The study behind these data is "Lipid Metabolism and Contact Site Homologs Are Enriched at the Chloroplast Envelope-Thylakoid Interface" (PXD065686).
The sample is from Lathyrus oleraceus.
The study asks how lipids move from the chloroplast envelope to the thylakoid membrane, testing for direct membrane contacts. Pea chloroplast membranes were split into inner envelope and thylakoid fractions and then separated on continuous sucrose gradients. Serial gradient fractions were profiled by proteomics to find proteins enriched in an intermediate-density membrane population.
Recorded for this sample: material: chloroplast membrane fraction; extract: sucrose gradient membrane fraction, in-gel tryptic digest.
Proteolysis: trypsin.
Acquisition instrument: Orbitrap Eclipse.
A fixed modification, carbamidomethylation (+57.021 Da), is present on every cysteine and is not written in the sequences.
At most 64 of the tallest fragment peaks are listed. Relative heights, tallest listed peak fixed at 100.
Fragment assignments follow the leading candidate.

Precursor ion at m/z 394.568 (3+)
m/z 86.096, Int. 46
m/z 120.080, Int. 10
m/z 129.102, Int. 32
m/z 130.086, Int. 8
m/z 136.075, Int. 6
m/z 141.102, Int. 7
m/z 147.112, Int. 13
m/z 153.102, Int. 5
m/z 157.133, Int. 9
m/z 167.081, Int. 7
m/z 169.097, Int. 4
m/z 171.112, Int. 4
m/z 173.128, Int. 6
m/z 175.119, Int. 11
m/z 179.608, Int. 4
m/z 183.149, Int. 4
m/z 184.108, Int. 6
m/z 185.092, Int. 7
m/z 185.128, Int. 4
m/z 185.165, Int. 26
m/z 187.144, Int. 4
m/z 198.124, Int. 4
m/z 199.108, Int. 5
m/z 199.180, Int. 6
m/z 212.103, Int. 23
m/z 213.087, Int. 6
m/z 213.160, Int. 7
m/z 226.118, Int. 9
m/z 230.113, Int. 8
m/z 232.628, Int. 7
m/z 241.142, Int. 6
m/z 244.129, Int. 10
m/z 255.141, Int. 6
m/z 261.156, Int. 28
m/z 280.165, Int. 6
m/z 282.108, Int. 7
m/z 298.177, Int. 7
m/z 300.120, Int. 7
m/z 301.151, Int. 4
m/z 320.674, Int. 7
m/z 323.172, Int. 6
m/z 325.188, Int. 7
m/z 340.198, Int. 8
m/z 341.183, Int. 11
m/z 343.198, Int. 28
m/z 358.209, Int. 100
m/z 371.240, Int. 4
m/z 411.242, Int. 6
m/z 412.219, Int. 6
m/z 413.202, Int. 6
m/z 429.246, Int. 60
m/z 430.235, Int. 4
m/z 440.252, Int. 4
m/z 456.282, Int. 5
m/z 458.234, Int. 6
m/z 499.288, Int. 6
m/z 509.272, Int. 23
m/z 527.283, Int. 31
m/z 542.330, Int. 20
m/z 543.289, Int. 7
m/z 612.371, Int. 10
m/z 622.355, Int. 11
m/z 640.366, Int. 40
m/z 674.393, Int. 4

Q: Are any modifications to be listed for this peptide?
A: None.

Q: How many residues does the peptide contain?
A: 11 residues.

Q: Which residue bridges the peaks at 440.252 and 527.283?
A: The match is serine (S): gap 87.031, residue mass 87.032.

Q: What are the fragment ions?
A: 147.112 (y(1)) | 261.156 (y(2)) | 358.209 (y(3)) | 179.608 (y(3)(2+)) | 429.246 (y(4)) | 542.330 (y(5)) | 343.198 (b(3)) | 440.252 (b(4)) | 527.283 (b(5)) | 640.366 (b(6)) | 129.102 (y(1)-H2O) | 130.086 (y(1)-NH3) | 244.129 (y(2)-NH3) | 340.198 (y(3)-H2O) | 341.183 (y(3)-NH3) | 412.219 (y(4)-NH3) | 325.188 (b(3)-H2O) | 509.272 (b(5)-H2O) | 255.141 (b(5)-H2O(2+)) | 622.355 (b(6)-H2O) | 499.288 (a(5)) | 612.371 (a(6)) | 141.102 (int AP-CO) | 157.133 (int IA-CO) | 167.081 (int PS-H2O) | 169.097 (int AP) | 184.108 (int PN-CO) | 185.092 (int PS) | 185.128 (int IA) | 212.103 (int PN) | 213.087 (int DP) | 280.165 (int PSL-H2O) | 282.108 (int DPS-H2O) | 298.177 (int PSL) | 300.120 (int DPS) | 413.202 (int DPSL) | 86.096 (imm(L/I))

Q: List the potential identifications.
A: KVDPSLIAPNK
Est. probability: 99%

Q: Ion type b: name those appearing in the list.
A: b3, b4, b5 and b6.